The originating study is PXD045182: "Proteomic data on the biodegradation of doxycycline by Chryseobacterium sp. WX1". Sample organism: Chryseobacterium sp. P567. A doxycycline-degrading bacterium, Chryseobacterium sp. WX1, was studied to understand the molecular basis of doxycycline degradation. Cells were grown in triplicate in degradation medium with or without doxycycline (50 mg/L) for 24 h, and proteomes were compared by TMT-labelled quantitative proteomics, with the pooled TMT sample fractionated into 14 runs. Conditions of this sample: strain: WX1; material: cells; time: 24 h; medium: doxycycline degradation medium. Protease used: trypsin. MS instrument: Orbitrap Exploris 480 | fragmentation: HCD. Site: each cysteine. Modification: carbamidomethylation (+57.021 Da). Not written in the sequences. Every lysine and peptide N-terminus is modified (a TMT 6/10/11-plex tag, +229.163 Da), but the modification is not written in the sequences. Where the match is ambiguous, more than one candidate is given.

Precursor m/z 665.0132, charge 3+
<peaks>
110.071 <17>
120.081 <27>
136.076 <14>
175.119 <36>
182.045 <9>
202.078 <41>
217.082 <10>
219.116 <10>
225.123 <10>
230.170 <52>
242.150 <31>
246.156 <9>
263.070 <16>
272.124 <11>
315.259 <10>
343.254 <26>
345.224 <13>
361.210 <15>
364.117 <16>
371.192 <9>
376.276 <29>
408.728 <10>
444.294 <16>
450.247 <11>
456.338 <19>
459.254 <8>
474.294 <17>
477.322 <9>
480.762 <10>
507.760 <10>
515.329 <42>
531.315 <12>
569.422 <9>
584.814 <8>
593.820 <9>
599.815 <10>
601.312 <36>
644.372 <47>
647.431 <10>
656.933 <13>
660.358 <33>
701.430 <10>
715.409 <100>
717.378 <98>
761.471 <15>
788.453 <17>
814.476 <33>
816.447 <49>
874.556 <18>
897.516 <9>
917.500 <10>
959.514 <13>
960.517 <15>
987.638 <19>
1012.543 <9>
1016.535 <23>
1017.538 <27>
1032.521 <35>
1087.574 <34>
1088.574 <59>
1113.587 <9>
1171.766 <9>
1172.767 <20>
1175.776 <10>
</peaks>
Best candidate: MIGEGVTDM[+15.9949]VAEAVVAR
P(correct): 99%
Elemental formula: C81[13C]4H146N21[15N]O28S2; Calculated mass: 1992.0223 Da; Mass error: -2.3 ppm; Specificity: one end was not made by the enzyme; Order not fixed by the main ion series: none
Peak annotations: 175.119 [y1], 217.082 [internal TD], 230.170 [intact tag], 246.156 [y2], 263.070 [internal DM[+15.9949]], 272.124 [internal AEA], 345.224 [y3], 361.210 [b1], 364.117 [internal TDM[+15.9949]], 371.192 [internal VAEA], 444.294 [y4], 474.294 [b2], 515.329 [y5], 531.315 [b3], 644.372 [y6], 660.358 [b4], 715.409 [y7], 717.378 [b5], 788.453 [a6], 814.476 [y8], 816.447 [b6], 897.516 [y9-CH4SO], 917.500 [b7], 1012.543 [y10-CH4SO], 1032.521 [b8], 1113.587 [y11-CH4SO]